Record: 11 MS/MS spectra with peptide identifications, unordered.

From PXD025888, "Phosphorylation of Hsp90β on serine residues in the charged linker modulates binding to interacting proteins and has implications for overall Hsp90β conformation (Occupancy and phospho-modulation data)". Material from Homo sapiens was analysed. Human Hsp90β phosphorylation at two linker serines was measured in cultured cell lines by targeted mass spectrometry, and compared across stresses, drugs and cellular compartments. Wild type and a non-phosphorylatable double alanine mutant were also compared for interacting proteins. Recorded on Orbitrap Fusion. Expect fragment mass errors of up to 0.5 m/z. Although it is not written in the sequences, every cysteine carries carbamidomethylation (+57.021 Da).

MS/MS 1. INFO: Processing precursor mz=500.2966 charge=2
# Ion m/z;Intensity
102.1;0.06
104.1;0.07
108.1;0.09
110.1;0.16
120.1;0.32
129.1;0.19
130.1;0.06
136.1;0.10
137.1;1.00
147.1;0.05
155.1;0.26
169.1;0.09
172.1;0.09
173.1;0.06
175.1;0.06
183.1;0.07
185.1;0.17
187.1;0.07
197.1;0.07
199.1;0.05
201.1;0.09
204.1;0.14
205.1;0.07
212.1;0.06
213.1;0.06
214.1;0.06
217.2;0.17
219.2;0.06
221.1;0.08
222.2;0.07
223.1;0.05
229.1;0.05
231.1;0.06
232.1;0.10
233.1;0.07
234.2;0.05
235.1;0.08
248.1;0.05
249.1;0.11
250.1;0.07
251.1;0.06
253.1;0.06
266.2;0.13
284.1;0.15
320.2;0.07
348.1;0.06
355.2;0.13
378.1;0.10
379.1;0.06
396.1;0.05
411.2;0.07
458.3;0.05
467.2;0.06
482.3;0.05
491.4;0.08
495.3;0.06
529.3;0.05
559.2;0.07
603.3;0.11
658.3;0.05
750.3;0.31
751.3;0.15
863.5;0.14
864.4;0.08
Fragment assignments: y(1) +K(+8.01) at 155.1; y(2) +E at 284.1; y(3) +A at 355.2; y(5) +TF at 603.3; y(6) +F at 750.3; y(7) +I at 863.5; y(1)-H2O at 137.1; y(2)-H2O at 266.2; b(2)-H2O at 232.1; p-H2O(2+) at 491.4; imm F at 120.1; y(6) iso1 at 751.3; y(7) iso1 at 864.4
Rank 1: K(+8.01)IFTFAEK(+8.01)
Confidence in the match: 0.99

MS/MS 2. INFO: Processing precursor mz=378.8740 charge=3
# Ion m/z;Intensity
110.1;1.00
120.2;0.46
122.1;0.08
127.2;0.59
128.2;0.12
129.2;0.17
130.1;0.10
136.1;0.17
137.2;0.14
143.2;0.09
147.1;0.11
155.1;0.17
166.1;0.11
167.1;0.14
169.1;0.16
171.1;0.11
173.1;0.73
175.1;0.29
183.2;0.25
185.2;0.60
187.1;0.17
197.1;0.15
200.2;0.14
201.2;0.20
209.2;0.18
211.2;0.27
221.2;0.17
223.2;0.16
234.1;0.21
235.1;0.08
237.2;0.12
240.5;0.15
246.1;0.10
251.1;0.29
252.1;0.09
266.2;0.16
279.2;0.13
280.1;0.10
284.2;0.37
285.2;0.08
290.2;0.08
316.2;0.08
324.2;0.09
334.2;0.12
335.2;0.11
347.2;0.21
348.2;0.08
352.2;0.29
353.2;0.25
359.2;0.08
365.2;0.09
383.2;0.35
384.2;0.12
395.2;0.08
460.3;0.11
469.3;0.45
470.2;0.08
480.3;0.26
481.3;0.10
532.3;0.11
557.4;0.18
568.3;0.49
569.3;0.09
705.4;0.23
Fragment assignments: y(1) +R(+10.01) at 185.2; y(4) +GNL at 469.3; y(5) +V at 568.3; y(6) +H at 705.4; y(9)(2+) +MNL at 532.3; b(5)(2+) at 284.2; y(1)-H2O at 167.1; a(2) at 175.1; imm H at 110.1; y(4) iso1 at 470.2; y(5) iso1 at 569.3
Rank 1: AMNLHVGNLR(+10.01)
Confidence in the match: 0.98

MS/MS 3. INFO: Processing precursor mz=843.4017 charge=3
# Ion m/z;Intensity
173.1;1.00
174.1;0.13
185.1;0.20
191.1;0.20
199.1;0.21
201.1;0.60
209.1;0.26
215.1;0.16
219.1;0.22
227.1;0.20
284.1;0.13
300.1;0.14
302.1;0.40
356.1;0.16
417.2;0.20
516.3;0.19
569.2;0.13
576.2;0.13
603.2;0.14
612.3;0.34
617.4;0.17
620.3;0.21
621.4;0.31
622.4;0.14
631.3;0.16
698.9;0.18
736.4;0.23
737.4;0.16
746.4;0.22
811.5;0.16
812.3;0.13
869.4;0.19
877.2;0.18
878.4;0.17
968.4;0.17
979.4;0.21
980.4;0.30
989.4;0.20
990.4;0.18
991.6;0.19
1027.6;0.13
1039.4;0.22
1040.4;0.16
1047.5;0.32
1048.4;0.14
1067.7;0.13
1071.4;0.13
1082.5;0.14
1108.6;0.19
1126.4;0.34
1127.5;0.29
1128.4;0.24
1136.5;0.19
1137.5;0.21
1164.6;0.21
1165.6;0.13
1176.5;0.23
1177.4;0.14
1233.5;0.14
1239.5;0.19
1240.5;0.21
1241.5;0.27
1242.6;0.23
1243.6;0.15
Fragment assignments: y(2) +FK(+8.01) at 302.1; y(3) +D at 417.2; y(3)(2+) at 209.1; y(4) +V at 516.3; y(5) +D at 631.3; y(6) +D at 746.4; y(7) +M at 877.2; y(8) +L at 990.4; y(9) +G at 1047.5; y(10) +E at 1176.5; y(21)(2+) at 1164.6; b(2) +TV at 201.1; b(12) at 1239.5; b(12)(2+) at 620.3; b(6)-NH3 at 569.2; a(2) at 173.1; y(9) iso1 at 1048.4; y(10) iso1 at 1177.4
Rank 1: TVLSANADHMAQIEGLMDDVDFK(+8.01)
Confidence in the match: 0.99

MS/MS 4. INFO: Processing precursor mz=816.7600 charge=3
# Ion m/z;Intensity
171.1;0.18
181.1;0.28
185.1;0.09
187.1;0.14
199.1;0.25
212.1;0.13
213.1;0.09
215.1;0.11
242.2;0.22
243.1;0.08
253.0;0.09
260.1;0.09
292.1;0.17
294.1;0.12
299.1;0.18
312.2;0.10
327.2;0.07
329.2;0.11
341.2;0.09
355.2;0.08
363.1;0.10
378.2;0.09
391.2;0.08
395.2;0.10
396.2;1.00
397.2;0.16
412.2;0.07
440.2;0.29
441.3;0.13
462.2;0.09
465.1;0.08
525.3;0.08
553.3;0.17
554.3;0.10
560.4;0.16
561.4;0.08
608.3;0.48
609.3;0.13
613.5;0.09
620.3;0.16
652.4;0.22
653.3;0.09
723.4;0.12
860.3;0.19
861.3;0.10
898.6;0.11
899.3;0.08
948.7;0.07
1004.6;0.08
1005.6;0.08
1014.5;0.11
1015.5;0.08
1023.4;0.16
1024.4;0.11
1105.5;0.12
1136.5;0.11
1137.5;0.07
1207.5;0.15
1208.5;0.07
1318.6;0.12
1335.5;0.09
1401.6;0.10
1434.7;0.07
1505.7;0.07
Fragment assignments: y(2) +GK(+8.01) at 212.1; y(3) +S at 299.1; y(4) +P at 396.2; y(6) +PD at 608.3; y(7) +D at 723.4; y(8) +H at 860.3; y(9) +Y at 1023.4; y(10) +L at 1136.5; y(11) +A at 1207.5; y(12) +Q at 1335.5; y(13) +V at 1434.7; y(14) +A at 1505.7; y(16)(2+) +YQ at 899.3; y(17)(2+) +V at 948.7; b(2) +PT at 199.1; b(3) +L at 312.2; b(4) +Q at 440.2; b(5) +L at 553.3; b(6) +V at 652.4; b(9) +YQA at 1014.5; y(4)-H2O at 378.2; y(12)-NH3 at 1318.6; b(2)-H2O at 181.1; b(3)-H2O at 294.1; a(2) at 171.1; a(4) at 412.2; a(5) at 525.3; y(4) iso1 at 397.2; y(6) iso1 at 609.3; b(6) iso1 at 653.3; y(8) iso1 at 861.3; b(9) iso1 at 1015.5; y(9) iso1 at 1024.4; y(10) iso1 at 1137.5; y(11) iso1 at 1208.5
Rank 1: PTLQLVYQAVQALYHDPDPSGK(+8.01)
Confidence in the match: 0.99

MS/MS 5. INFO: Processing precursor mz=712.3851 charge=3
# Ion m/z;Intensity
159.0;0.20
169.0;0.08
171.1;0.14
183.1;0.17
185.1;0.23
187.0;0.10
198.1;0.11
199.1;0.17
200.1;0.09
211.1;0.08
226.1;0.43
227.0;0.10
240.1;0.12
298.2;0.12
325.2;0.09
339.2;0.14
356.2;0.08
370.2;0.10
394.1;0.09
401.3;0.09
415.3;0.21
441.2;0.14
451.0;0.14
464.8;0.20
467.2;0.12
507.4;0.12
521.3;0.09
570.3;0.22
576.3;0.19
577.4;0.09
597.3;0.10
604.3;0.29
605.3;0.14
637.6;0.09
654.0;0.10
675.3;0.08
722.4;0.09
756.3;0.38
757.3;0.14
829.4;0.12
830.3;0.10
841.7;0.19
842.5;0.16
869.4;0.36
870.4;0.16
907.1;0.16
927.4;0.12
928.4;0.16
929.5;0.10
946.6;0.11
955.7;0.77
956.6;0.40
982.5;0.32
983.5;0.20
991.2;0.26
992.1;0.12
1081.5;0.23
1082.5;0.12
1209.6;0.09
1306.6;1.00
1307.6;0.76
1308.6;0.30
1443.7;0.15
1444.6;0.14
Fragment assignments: y(1) +R(+10.01) at 185.1; y(3) +QQ at 441.2; y(4) +E at 570.3; y(5) +W at 756.3; y(6) +L at 869.4; y(7) +L at 982.5; y(8) +V at 1081.5; y(9) +Q at 1209.6; y(10) +P at 1306.6; y(10)(2+) at 654.0; y(11) +H at 1443.7; y(11)(2+) at 722.4; y(14)(2+) +LQQ at 907.1; y(15)(2+) +P at 955.7; y(15)(3+) at 637.6; y(16)(2+) +A at 991.2; b(3) +GPA at 226.1; b(8) at 829.4; b(8)(2+) at 415.3; y(15)-H2O(2+) at 946.6; b(7)-NH3 at 675.3; a(3) at 198.1; imm W at 159.0; y(5) iso1 at 757.3; y(6) iso1 at 870.4; y(7) iso1 at 983.5; y(8) iso1 at 1082.5; y(10) iso1 at 1307.6; y(11) iso1 at 1444.6
Rank 1: GPAPLQQHPQVLLWEQQR(+10.01)
Confidence in the match: 0.99

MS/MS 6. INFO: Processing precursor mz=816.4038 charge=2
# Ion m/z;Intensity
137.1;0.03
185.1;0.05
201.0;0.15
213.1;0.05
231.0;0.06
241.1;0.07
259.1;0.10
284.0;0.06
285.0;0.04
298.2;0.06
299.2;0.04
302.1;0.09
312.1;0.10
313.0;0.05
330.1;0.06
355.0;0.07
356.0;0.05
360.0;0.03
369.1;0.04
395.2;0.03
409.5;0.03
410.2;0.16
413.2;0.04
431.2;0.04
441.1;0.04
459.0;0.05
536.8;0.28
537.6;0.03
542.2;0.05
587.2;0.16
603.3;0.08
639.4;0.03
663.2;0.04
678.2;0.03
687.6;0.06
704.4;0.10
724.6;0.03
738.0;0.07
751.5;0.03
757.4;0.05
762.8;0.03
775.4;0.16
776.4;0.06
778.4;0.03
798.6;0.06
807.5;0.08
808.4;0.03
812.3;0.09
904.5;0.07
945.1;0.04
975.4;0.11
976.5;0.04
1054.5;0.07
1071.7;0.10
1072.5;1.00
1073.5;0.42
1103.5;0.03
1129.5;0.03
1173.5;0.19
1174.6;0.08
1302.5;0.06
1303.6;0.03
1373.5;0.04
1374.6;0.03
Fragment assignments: y(1) +R(+10.01) at 185.1; y(3) +PQ at 410.2; y(5) +GK(+8.01) at 603.3; y(6) +T at 704.4; y(7) +A at 775.4; y(8) +E at 904.5; y(9) +A at 975.4; y(10) +P at 1072.5; y(10)(2+) at 536.8; y(11) +T at 1173.5; y(11)(2+) at 587.2; b(2) +EE at 259.1; b(3) +A at 330.1; b(4) +E at 459.0; y(7)-H2O at 757.4; y(10)-H2O at 1054.5; b(2)-H2O at 241.1; b(3)-H2O at 312.1; b(4)-H2O at 441.1; b(5)-H2O at 542.2; a(2) at 231.0; a(3) at 302.1; a(4) at 431.2; p-H2O(2+) at 807.5; y(7) iso1 at 776.4; y(9) iso1 at 976.5; y(10) iso1 at 1073.5; y(11) iso1 at 1174.6
Rank 1: EEAETPAEATGK(+8.01)PQR(+10.01)
Confidence in the match: 0.99

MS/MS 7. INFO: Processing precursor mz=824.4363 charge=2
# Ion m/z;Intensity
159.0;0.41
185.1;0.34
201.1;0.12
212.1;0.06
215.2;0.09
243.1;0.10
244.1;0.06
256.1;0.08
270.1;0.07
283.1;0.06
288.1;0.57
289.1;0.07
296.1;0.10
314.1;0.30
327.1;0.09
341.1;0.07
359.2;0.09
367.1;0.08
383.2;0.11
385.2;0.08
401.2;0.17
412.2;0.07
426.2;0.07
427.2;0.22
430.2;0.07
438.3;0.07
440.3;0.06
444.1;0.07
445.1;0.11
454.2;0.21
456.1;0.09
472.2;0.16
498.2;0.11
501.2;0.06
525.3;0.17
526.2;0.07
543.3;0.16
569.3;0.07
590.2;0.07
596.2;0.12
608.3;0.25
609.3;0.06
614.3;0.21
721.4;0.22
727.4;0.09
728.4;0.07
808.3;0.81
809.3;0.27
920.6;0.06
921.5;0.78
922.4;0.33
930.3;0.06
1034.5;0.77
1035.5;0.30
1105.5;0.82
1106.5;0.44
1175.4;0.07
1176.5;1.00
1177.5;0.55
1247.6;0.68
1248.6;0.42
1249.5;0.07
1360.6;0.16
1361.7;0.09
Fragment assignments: y(1) +R(+10.01) at 185.1; y(2) +E at 314.1; y(3) +M at 445.1; y(4) +Y at 608.3; y(5) +I at 721.4; y(6) +S at 808.3; y(7) +L at 921.5; y(8) +L at 1034.5; y(9) +A at 1105.5; y(10) +A at 1176.5; y(11) +A at 1247.6; y(12) +L at 1360.6; b(2) +SA at 159.0; b(3) +E at 288.1; b(4) +L at 401.2; b(5) +A at 472.2; b(6) +A at 543.3; b(7) +A at 614.3; b(8) +L at 727.4; y(2)-H2O at 296.1; y(3)-H2O at 427.2; y(4)-H2O at 590.2; b(3)-H2O at 270.1; b(4)-H2O at 383.2; b(5)-H2O at 454.2; b(6)-H2O at 525.3; b(7)-H2O at 596.2; a(5) at 444.1; y(4) iso1 at 609.3; y(6) iso1 at 809.3; y(7) iso1 at 922.4; y(8) iso1 at 1035.5; y(9) iso1 at 1106.5; y(10) iso1 at 1177.5; y(11) iso1 at 1248.6; y(12) iso1 at 1361.7
Rank 1: SAELAAALLSIYMER(+10.01)
Confidence in the match: 0.99

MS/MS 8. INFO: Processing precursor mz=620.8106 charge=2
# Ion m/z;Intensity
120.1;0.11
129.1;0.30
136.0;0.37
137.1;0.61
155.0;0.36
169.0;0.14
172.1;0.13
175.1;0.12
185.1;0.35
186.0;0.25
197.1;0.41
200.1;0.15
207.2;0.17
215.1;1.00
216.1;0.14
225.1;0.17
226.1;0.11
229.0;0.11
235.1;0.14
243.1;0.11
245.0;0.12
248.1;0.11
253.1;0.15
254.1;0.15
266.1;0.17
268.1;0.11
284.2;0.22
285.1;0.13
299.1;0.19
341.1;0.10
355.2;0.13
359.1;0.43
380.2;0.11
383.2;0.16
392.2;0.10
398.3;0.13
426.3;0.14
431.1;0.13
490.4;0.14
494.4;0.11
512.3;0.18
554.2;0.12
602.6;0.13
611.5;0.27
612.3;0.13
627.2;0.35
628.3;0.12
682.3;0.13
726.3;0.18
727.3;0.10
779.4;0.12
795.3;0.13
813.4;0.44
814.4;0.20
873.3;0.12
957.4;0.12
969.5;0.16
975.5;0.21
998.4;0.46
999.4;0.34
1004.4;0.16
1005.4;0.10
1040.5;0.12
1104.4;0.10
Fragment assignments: y(1) +K(+8.01) at 155.0; y(2) +E at 284.2; y(3) +V at 383.2; y(4) +E at 512.3; y(5) +D at 627.2; y(6) +V at 726.3; y(7) +S at 813.4; y(9) +GQ at 998.4; b(2) +EI at 243.1; b(9) at 957.4; y(1)-H2O at 137.1; y(2)-H2O at 266.1; y(7)-H2O at 795.3; b(2)-H2O at 225.1; a(2) at 215.1; y(5) iso1 at 628.3; y(6) iso1 at 727.3; y(7) iso1 at 814.4; y(9) iso1 at 999.4
Rank 1: EIGQSVDEVEK(+8.01)
Confidence in the match: 0.99

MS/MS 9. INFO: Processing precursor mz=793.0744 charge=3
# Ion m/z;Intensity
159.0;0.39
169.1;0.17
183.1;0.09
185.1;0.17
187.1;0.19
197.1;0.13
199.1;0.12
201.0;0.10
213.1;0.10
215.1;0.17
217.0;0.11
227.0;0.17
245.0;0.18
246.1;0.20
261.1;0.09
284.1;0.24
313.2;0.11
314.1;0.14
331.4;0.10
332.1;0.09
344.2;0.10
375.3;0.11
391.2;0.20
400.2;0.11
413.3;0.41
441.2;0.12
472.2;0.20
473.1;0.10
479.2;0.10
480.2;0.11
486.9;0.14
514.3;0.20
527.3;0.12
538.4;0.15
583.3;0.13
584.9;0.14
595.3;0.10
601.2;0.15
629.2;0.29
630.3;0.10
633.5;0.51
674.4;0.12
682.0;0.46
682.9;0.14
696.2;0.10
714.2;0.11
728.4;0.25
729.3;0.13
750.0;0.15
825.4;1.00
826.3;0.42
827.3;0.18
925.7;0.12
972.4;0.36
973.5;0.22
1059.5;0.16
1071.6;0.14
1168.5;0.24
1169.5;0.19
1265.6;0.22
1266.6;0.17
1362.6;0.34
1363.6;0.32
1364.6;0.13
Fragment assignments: y(3) +SAK(+8.01) at 313.2; y(4) +S at 400.2; y(5) +N at 514.3; y(6) +D at 629.2; y(7) +V at 728.4; y(8) +P at 825.4; y(8)(2+) at 413.3; y(9) +F at 972.4; y(9)(2+) at 486.9; y(10) +V at 1071.6; y(11) +P at 1168.5; y(11)(2+) at 584.9; y(12) +P at 1265.6; y(12)(2+) at 633.5; y(13) +P at 1362.6; y(13)(2+) at 682.0; y(14)(2+) +K(+8.01) at 750.0; b(2) +ED at 245.0; b(2)-H2O at 227.0; b(3)-H2O at 314.1; b(5)-H2O at 601.2; b(6)-H2O at 714.2; a(2) at 217.0; imm W at 159.0; y(6) iso1 at 630.3; y(7) iso1 at 729.3; y(8) iso1 at 826.3; y(9) iso1 at 973.5; y(11) iso1 at 1169.5; y(12) iso1 at 1266.6; y(13) iso1 at 1363.6
Rank 1: EDSWTLFK(+8.01)PPPVFPVDNSSAK(+8.01)
Confidence in the match: 0.99

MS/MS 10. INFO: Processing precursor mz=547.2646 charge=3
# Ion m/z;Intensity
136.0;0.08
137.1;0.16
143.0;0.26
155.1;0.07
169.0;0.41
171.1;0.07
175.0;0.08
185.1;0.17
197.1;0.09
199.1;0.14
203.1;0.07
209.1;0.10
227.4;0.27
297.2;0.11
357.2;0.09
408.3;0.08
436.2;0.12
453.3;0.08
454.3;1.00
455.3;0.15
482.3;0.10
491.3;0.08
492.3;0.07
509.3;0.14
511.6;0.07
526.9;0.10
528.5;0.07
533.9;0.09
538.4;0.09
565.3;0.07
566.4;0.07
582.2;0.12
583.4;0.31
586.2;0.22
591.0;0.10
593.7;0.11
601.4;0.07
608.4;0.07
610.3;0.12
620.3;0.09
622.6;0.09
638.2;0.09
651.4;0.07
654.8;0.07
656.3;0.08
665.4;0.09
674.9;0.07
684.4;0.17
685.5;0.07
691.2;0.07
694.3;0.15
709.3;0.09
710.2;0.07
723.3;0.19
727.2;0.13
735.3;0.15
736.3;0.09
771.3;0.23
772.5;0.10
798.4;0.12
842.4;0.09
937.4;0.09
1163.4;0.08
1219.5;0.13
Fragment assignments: y(1) +R(+10.01) at 185.1; y(3) +AT at 357.2; y(4) +P at 454.3; y(5) +E at 583.4; y(6) +T at 684.4; y(7) +S at 771.3; y(8) +A at 842.4; b(6) at 656.3; b(7) +A at 727.2; b(8) +A at 798.4; b(12)(2+) at 593.7; y(4)-H2O at 436.2; y(5)-H2O at 565.3; b(2)-H2O at 209.1; b(4)-H2O at 408.3; b(5)-H2O at 509.3; b(6)-H2O at 638.2; b(7)-H2O at 709.3; a(2) at 199.1; y(4) iso1 at 455.3; y(6) iso1 at 685.5; y(7) iso1 at 772.5
Rank 1: EPAQTEAAASTEPATR(+10.01)
Confidence in the match: 0.99

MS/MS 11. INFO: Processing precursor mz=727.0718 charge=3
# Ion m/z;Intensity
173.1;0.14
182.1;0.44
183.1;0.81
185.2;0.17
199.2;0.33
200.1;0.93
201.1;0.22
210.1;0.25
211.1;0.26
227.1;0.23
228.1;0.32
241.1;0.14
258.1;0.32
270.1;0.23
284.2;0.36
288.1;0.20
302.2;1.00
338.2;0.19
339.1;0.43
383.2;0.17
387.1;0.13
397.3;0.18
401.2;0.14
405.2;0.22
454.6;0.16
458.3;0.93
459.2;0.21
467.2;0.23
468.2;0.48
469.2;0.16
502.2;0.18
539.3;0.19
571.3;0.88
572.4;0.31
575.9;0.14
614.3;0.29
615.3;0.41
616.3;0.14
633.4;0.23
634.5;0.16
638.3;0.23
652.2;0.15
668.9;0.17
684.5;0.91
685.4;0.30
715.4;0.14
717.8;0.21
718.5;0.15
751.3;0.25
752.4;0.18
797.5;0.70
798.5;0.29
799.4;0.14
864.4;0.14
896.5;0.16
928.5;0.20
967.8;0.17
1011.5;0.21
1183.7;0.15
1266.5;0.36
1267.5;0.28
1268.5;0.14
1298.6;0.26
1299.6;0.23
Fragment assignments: y(2) +FK(+8.01) at 302.2; y(3) +V at 401.2; y(4) +G at 458.3; y(5) +I at 571.3; y(6) +I at 684.5; y(7) +I at 797.5; y(8) +V at 896.5; y(9) +D at 1011.5; y(11) +GD at 1183.7; y(12) +D at 1298.6; y(13)(2+) +K(+8.01) at 717.8; b(2) +QV at 228.1; y(2)-H2O at 284.2; y(3)-H2O at 383.2; b(2)-H2O at 210.1; b(2)-NH3 at 211.1; b(3)-H2O at 338.2; b(3)-NH3 at 339.1; b(4)-H2O at 467.2; b(4)-NH3 at 468.2; b(5)-H2O at 614.3; b(5)-NH3 at 615.3; b(7)-NH3 at 864.4; b(10)-H2O(2+) at 575.9; b(11)-H2O(2+) at 633.4; a(2) at 200.1; y(4) iso1 at 459.2; b(4)-NH3 iso1 at 469.2; y(5) iso1 at 572.4; b(5)-NH3 iso1 at 616.3; y(6) iso1 at 685.4; y(7) iso1 at 798.5; y(12) iso1 at 1299.6
Rank 1: QVQEFLK(+8.01)DGDDVIIIGVFK(+8.01)
Confidence in the match: 0.99